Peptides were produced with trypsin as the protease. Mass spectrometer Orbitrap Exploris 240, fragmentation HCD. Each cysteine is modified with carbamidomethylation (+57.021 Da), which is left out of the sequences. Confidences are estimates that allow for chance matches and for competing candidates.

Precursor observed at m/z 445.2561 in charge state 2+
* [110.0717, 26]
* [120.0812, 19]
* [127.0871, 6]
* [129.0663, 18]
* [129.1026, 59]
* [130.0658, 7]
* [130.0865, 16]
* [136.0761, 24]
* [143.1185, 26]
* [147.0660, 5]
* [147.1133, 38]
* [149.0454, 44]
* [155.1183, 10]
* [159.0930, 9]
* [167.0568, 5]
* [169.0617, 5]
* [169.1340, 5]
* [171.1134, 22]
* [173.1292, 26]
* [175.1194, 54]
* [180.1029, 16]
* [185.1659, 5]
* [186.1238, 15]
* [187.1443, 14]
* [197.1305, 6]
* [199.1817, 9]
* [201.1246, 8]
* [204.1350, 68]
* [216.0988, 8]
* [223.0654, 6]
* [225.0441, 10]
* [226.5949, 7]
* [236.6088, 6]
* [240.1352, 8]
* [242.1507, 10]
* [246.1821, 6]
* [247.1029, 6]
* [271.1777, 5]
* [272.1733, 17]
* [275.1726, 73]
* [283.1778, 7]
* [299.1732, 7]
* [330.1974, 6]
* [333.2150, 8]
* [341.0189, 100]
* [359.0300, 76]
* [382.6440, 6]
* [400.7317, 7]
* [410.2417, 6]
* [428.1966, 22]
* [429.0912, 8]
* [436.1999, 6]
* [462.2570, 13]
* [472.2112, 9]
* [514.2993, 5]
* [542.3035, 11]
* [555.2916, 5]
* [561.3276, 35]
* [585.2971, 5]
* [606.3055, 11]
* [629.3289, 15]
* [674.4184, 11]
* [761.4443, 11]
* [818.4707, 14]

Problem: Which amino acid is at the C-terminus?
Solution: K, lysine.

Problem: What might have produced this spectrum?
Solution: AGSLVQ(+0.98)SVK
ID confidence: high

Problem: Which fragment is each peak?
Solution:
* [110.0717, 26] none
* [120.0812, 19] none
* [127.0871, 6] none
* [129.0663, 18] b2
* [129.1026, 59] y1-H2O
* [130.0658, 7] none
* [130.0865, 16] y1-NH3
* [136.0761, 24] none
* [143.1185, 26] none
* [147.0660, 5] none
* [147.1133, 38] y1
* [149.0454, 44] none
* [155.1183, 10] none
* [159.0930, 9] none
* [167.0568, 5] none
* [169.0617, 5] none
* [169.1340, 5] none
* [171.1134, 22] none
* [173.1292, 26] none
* [175.1194, 54] none
* [180.1029, 16] none
* [185.1659, 5] none
* [186.1238, 15] none
* [187.1443, 14] none
* [197.1305, 6] none
* [199.1817, 9] none
* [201.1246, 8] none
* [204.1350, 68] none
* [216.0988, 8] b3
* [223.0654, 6] none
* [225.0441, 10] none
* [226.5949, 7] none
* [236.6088, 6] none
* [240.1352, 8] none
* [242.1507, 10] none
* [246.1821, 6] y2
* [247.1029, 6] none
* [271.1777, 5] none
* [272.1733, 17] none
* [275.1726, 73] none
* [283.1778, 7] none
* [299.1732, 7] none
* [330.1974, 6] none
* [333.2150, 8] y3
* [341.0189, 100] none
* [359.0300, 76] none
* [382.6440, 6] none
* [400.7317, 7] y8-H2O++
* [410.2417, 6] b5-H2O
* [428.1966, 22] none
* [429.0912, 8] none
* [436.1999, 6] none
* [462.2570, 13] y4
* [472.2112, 9] none
* [514.2993, 5] none
* [542.3035, 11] none
* [555.2916, 5] none
* [561.3276, 35] y5
* [585.2971, 5] none
* [606.3055, 11] none
* [629.3289, 15] none
* [674.4184, 11] y6
* [761.4443, 11] y7
* [818.4707, 14] y8

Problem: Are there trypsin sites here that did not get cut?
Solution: No missed sites.

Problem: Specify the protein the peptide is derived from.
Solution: Protein TIC 62, chloroplastic (TIC62, Q8H0U5), residues 118 to 126 (other genes whose proteins hold it: 4).

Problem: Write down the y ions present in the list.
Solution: y1, y2, y3, y4, y5, y6, y7 and y8.

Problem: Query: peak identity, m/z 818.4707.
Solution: The peak at m/z 818.4707 belongs to y8, i.e. the last 8 residues (GSLVQSVK), charge 1+.